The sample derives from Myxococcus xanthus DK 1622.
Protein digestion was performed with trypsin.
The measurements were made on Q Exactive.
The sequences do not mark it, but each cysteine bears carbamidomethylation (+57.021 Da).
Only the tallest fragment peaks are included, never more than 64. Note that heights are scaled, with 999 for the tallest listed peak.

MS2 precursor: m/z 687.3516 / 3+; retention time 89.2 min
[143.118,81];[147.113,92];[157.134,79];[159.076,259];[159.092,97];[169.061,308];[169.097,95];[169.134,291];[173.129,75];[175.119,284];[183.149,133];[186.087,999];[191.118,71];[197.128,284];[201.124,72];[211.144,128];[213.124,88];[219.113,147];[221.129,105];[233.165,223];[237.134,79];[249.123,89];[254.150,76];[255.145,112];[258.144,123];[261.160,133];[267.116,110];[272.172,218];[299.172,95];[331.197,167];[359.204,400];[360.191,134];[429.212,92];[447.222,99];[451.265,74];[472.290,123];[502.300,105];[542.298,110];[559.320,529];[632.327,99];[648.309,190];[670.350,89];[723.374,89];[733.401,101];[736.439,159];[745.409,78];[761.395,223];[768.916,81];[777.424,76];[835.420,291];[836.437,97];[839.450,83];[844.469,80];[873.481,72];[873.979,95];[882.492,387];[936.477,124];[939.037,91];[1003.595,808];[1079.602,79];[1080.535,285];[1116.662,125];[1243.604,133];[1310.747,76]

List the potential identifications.
TGVPVYSLYGSTFESLSPR, confident, 99%

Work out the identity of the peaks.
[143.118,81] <?>;[147.113,92] <?>;[157.134,79] <?>;[159.076,259] <b2>;[159.092,97] <?>;[169.061,308] <?>;[169.097,95] <?>;[169.134,291] <?>;[173.129,75] <?>;[175.119,284] <y1>;[183.149,133] <?>;[186.087,999] <?>;[191.118,71] <?>;[197.128,284] <?>;[201.124,72] <?>;[211.144,128] <?>;[213.124,88] <?>;[219.113,147] <?>;[221.129,105] <?>;[233.165,223] <?>;[237.134,79] <?>;[249.123,89] <?>;[254.150,76] <internal GVP>;[255.145,112] <y2-NH3>;[258.144,123] <b3>;[261.160,133] <?>;[267.116,110] <?>;[272.172,218] <y2>;[299.172,95] <?>;[331.197,167] <?>;[359.204,400] <y3>;[360.191,134] <internal PVY>;[429.212,92] <?>;[447.222,99] <internal PVYS>;[451.265,74] <?>;[472.290,123] <y4>;[502.300,105] <?>;[542.298,110] <y5-NH3>;[559.320,529] <y5>;[632.327,99] <?>;[648.309,190] <?>;[670.350,89] <y6-H2O>;[723.374,89] <internal PVYSLY>;[733.401,101] <?>;[736.439,159] <?>;[745.409,78] <?>;[761.395,223] <?>;[768.916,81] <?>;[777.424,76] <?>;[835.420,291] <?>;[836.437,97] <?>;[839.450,83] <?>;[844.469,80] <?>;[873.481,72] <?>;[873.979,95] <?>;[882.492,387] <?>;[936.477,124] <y8>;[939.037,91] <?>;[1003.595,808] <?>;[1079.602,79] <?>;[1080.535,285] <y10>;[1116.662,125] <?>;[1243.604,133] <y11>;[1310.747,76] <?>
Likely interfering peptide: GQLPLQDGHLPAVTAILYR [z=3] - b2 186.087, b3 299.172, y3 451.265, y6 736.439, y9 1003.595